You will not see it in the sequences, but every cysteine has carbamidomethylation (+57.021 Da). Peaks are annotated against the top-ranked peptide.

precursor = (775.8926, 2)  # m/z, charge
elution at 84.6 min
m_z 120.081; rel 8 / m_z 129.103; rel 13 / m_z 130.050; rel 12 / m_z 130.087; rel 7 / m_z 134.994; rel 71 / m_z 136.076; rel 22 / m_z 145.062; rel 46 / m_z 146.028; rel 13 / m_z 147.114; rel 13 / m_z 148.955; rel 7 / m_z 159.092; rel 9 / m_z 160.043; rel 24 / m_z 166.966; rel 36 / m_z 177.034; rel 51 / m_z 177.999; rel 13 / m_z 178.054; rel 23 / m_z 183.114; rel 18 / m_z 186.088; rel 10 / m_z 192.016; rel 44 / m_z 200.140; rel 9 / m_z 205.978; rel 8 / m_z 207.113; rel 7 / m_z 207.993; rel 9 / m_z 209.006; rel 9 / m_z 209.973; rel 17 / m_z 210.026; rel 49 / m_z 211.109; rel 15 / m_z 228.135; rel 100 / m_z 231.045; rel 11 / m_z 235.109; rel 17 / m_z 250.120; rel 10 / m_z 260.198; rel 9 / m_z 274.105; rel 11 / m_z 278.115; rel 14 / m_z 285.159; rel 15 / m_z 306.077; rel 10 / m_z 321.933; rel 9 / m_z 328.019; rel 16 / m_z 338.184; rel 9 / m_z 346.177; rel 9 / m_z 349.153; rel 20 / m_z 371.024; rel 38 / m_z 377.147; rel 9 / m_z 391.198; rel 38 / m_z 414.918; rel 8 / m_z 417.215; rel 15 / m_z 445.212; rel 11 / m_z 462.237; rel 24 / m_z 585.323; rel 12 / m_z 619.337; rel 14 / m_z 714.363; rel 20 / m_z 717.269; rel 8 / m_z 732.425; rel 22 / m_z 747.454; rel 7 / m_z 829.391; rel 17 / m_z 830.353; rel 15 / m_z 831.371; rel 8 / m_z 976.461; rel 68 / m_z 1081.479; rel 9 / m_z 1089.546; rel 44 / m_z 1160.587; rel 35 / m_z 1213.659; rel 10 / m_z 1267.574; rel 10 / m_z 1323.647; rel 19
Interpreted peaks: 228.135: b2+, 976.461: y8+, 1089.546: y9+, 391.198: b3+, 1160.587: y10+, 462.237: b4+, 136.076: Y immonium, 714.363: y6+, 349.153: internal-NYA, 1323.647: y11+, 829.391: y7+, 211.109: b2-NH3+, 147.114: y1+, 129.103: y1-H2O+, 585.323: y5+, 445.212: b4-NH3+, 200.140: a2+, 260.198: y2+, 120.081: F immonium, 130.087: y1-NH3+
Interpretation: LNYAIFDEGHMLK - high
Mods: none
Chemical formula: C71H107N17O20S
Calculated mass: 1549.7599 Da
Mass error: +6.9 ppm
Intensity explained: 39%
Bonds covered: 9 of 12
Residues the ladder does not order: L1-N2, G9-M11

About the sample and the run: Material from Homo sapiens was analysed. Experimental condition: strain: HEK293; material: cells; method: affinity purification LC-MS/MS, Q Exactive; treatment: Nematostella GW182 full-length bait. Digestion of the proteins employed trypsin. The fragmentation method was HCD.